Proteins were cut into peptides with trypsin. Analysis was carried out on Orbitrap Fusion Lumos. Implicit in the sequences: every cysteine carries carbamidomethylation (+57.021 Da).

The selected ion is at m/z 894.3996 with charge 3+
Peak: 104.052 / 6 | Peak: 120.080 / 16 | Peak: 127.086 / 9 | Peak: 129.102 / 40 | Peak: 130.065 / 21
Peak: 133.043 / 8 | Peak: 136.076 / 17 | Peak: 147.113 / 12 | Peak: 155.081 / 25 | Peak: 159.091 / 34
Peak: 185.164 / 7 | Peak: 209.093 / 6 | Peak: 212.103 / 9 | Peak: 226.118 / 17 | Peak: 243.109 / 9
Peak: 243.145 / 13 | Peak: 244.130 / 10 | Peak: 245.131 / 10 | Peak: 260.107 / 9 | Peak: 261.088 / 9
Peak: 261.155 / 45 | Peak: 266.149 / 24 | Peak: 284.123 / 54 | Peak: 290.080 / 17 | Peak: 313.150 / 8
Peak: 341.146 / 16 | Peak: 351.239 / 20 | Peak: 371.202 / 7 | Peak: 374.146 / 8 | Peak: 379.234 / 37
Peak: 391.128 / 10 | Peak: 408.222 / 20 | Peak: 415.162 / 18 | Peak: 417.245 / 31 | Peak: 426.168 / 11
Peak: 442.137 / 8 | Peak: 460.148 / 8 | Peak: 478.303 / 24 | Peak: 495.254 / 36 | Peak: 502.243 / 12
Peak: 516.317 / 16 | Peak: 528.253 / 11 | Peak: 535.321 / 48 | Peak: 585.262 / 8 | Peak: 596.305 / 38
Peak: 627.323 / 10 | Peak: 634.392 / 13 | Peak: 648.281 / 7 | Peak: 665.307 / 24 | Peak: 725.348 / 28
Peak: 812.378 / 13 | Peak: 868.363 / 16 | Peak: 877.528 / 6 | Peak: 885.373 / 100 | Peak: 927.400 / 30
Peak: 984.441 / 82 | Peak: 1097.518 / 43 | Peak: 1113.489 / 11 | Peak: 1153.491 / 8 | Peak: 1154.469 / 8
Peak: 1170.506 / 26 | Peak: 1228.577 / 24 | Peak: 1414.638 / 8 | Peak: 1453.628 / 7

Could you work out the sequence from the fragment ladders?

Precursor m/z = 894.3996, charge = 3+, neutral mass = 2680.177 Da.

With water plus a proton (19.018) as the starting point, the y ladder from the C-terminus reads:
y1 147.113: +128.095 = K
y2 261.155: +114.042 = N
y3 408.222: +147.067 = F
y4 495.254: +87.032 = S
y5 596.305: +101.051 = T
y6 725.348: +129.043 = E
y7 885.373: +160.025 = C(+57.02)
y8 984.441: +99.068 = V
y9 1097.518: +113.077 = L/I
y10 1228.577: +131.059 = M
y 1414.638: +186.061 = a gap, perhaps W, or A + D, or E + G
What remains between the final y ion and the whole peptide (MH+)? 1266.55 = a gap, not read here

The b series is read from the N-terminus and starts from a proton (1.007):
b2 243.145: +242.138 = a gap, perhaps E + L/I, or K + N
b3 371.202: +128.057 = Q
b4 502.243: +131.041 = M
b5 665.307: +163.064 = Y
b6 812.378: +147.071 = F
b7 927.400: +115.022 = D
b8 1113.489: +186.089 = W
b9 1170.506: +57.017 = G
b 1453.628: +283.122 = a gap, perhaps P + W

Across the two ladders, b 1170.506 to the complement of y 1414.638: 97.05 = P

Sequence with mass gaps: <242.138>QMYFDWGP<186.061>MLVCETSFNK. Any L could be I.

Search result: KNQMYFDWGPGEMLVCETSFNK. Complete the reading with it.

Gap 242.138 -> KN (242.138)
Gap 186.061 -> GE (186.064)
Total: 2680.176 Da calculated, 2680.177 Da from the precursor.

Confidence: firm, 99%
Explained peaks: 104.052 -> immonium M, 120.080 -> immonium F, 127.086 -> GP-CO internal, 129.102 -> y1-H2O, 133.043 -> immonium C(cam), 136.076 -> immonium Y, 147.113 -> y1, 155.081 -> GP internal, 159.091 -> immonium W, 212.103 -> GPG internal, 226.118 -> b2-NH3, 243.109 -> b4-NH3++, 243.145 -> b2, 244.130 -> y2-NH3, 245.131 -> ML internal, 260.107 -> QM internal, 261.088 -> EM internal, 261.155 -> y2, 284.123 -> PGE internal, 290.080 -> CE internal, 341.146 -> GPGE internal, 371.202 -> b3, 374.146 -> NQM internal, 391.128 -> CET internal, 408.222 -> y3, 415.162 -> PGEM internal, 426.168 -> YFD internal, 495.254 -> y4, 502.243 -> b4, 596.305 -> y5, 648.281 -> b5-NH3, 665.307 -> b5, 725.348 -> y6, 812.378 -> b6, 868.363 -> y7-NH3, 885.373 -> y7, 927.400 -> b7, 984.441 -> y8, 1097.518 -> y9, 1113.489 -> b8, 1153.491 -> b9-NH3, 1170.506 -> b9, 1228.577 -> y10, 1414.638 -> y12, 1453.628 -> b12